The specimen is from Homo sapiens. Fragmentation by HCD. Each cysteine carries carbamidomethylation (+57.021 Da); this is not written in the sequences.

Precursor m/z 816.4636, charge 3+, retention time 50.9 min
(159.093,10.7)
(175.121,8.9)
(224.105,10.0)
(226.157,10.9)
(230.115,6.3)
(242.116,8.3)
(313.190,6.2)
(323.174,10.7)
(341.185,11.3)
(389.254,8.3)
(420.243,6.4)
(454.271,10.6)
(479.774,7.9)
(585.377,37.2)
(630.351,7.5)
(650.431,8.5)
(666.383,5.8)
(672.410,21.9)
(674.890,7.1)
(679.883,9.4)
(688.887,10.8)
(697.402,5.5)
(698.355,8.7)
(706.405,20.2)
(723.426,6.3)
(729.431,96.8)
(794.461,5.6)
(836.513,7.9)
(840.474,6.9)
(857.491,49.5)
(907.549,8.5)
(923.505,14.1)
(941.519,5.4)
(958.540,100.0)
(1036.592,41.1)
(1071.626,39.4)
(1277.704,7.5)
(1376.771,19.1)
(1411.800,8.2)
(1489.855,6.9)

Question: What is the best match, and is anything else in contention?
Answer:
#1 LPKPTLWAEPGSVITQGSPVTLR [0.99]

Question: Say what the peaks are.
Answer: Imm-W (159.093), y1 (175.121), internal PGS-H2O (224.105), internal PK (226.157), internal TQ (230.115), internal PGS (242.116), internal PGSV (341.185), y3 (389.254), y8-H2O++ (420.243), internal PGSVI (454.271), y9++ (479.774), y5 (585.377), b12-H2O++ (630.351), b6 (650.431), y6 (672.410), b13-H2O++ (679.883), b13++ (688.887), y14-H2O++ (697.402), internal PTLWAE (698.355), y14++ (706.405), internal PKPTLW (723.426), y7 (729.431), b7 (836.513), y8 (857.491), b8 (907.549), b18-NH3++ (923.505), y9-NH3 (941.519), y9 (958.540), b9 (1036.592), y10 (1071.626), b12 (1277.704), b13 (1376.771), y14 (1411.800), b14 (1489.855)

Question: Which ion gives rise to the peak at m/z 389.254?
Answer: m/z 389.254 represents y3, namely the last 3 residues (TLR), charge 1+.

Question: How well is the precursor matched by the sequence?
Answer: The theoretical value, m/z 816.4601, yields a relative error of +4.3 ppm.